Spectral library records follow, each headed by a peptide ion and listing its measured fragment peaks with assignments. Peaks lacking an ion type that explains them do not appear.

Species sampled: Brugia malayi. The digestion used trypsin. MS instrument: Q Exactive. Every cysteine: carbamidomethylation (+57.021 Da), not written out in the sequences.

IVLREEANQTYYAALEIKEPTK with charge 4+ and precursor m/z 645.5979
• 101.071   11 imm(Q)
• 102.055   5 imm(E)
• 129.102   41 y(1)-H2O+
• 130.086   12 y(1)-NH3+
• 136.075   100 imm(Y)
• 147.112   17 y(1)+
• 157.133   8 internal-AL-CO
• 185.127   6 internal-AL
• 185.164   45 a(2)+
• 207.112   11 internal-YA-CO
• 213.159   23 b(2)+
• 230.149   5 y(2)-H2O+
• 235.106   10 internal-YA
• 237.122   19 internal-TY-CO
• 243.132   8 internal-LE
• 248.159   10 y(2)+
• 265.117   9 internal-TY
• 299.137   12 internal-YY-CO
• 306.143   6 internal-YAA
• 314.169   7 internal-ALE
• 327.131   7 internal-YY
• 345.211   30 y(3)+
• 398.168   7 internal-YYA
• 456.242   13 y(4)-H2O+
• 474.254   9 y(4)+
• 514.800   7 y(9)++
• 527.285   6 b(9)++
• 550.318   7 y(10)++
• 602.347   11 y(5)+
• 631.851   16 y(11)++
• 641.093   6 precursor-H2O++++
• 641.343   10 precursor-NH3++++
• 641.588   12 precursor-NH3++++ M+1
• 641.841   12 precursor-NH3++++ M+2
• 712.430   6 a(6)+
• 713.373   13 y(12)++
• 715.433   11 y(6)+
• 740.423   11 b(6)+
• 763.903   18 y(13)++
• 764.406   19 y(13)++ M+1
• 789.742   12 y(20)+++
• 790.073   28 y(20)+++ M+1
• 811.466   18 b(7)+
• 822.761   6 y(21)+++
• 844.471   12 y(7)+
• 925.508   15 b(8)+
• 957.554   8 y(8)+
• 1028.589   7 y(9)+
• 1099.631   11 y(10)+
Conf.: confident, 99%

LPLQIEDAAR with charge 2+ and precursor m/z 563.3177
• 101.071   18 imm(Q)
• 102.055   10 imm(E)
• 112.087   9 imm(R-NH3)
• 158.092   13 y(1)-NH3+
• 175.119   45 y(1)+
• 183.149   81 a(2)+
• 211.144   55 b(2)+
• 214.155   10 internal-LQ-CO
• 242.149   19 internal-LQ
• 317.193   63 y(3)+
• 324.228   7 b(3)+
• 339.202   25 internal-PLQ
• 392.701   7 y(7)-H2O++
• 415.194   7 y(4)-NH3+
• 432.218   18 y(4)+
• 452.286   19 b(4)+
• 506.774   100 y(9)++
• 561.261   45 y(5)+
• 674.346   62 y(6)+
• 784.392   11 y(7)-H2O+
• 785.380   19 y(7)-NH3+
• 802.405   56 y(7)+
• 809.442   9 b(7)+
• 915.488   69 y(8)+
• 1012.537   13 y(9)+
Conf.: confident, 99%

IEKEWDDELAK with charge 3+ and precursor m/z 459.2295
• 102.055   16 imm(E)
• 129.102   100 y(1)-H2O+
• 130.086   23 y(1)-NH3+
• 147.112   29 y(1)+
• 159.091   13 imm(W)
• 200.139   7 y(2)-H2O+
• 215.138   15 a(2)+
• 218.149   20 y(2)+
• 243.133   7 b(2)+
• 331.233   9 y(3)+
• 360.102   7 internal-DDE
• 369.175   7 internal-EKE-H2O
• 387.187   5 internal-EKE
• 567.276   19 y(9)++
• 575.302   9 y(5)+
• 622.791   22 y(10)-H2O++
• 631.796   32 y(10)++
• 690.330   7 y(6)+
• 876.410   8 y(7)+
• 1005.451   13 y(8)+
Conf.: confident, 99%

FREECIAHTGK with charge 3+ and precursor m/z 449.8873
• 102.055   23 imm(E)
• 110.071   100 imm(H)
• 120.080   45 imm(F)
• 129.102   32 y(1)-H2O+
• 130.086   16 y(1)-NH3+
• 133.042   28 imm(C(cam))
• 147.112   15 y(1)+
• 181.108   8 internal-AH-CO
• 186.123   4 y(2)-H2O+
• 204.133   14 y(2)+
• 209.102   28 internal-AH
• 211.118   5 internal-HT-CO
• 221.103   4 internal-HT-H2O
• 221.623   5 y(4)++
• 239.113   18 internal-HT
• 257.141   7 y(5)++
• 287.149   26 b(2)-NH3+
• 296.134   8 internal-HTG
• 304.176   10 b(2)+
• 305.180   33 y(3)+
• 310.149   9 internal-AHT
• 361.648   8 b(5)++
• 405.222   11 a(3)+
• 416.191   5 b(3)-NH3+
• 424.228   10 y(4)-H2O+
• 433.218   10 b(3)+
• 442.238   21 y(4)+
• 443.881   7 precursor-H2O+++
• 444.212   9 precursor-NH3+++
• 495.265   8 y(5)-H2O+
• 513.275   27 y(5)+
• 522.239   5 b(8)++
• 522.739   6 y(9)++
• 534.264   21 a(4)+
• 562.259   40 b(4)+
• 601.273   4 b(10)++
• 626.357   5 y(6)+
• 694.294   13 a(5)+
• 722.289   40 b(5)+
• 807.378   11 a(6)+
• 835.373   8 b(6)+
• 878.414   8 a(7)+
• 906.411   10 b(7)+
Conf.: confident, 99%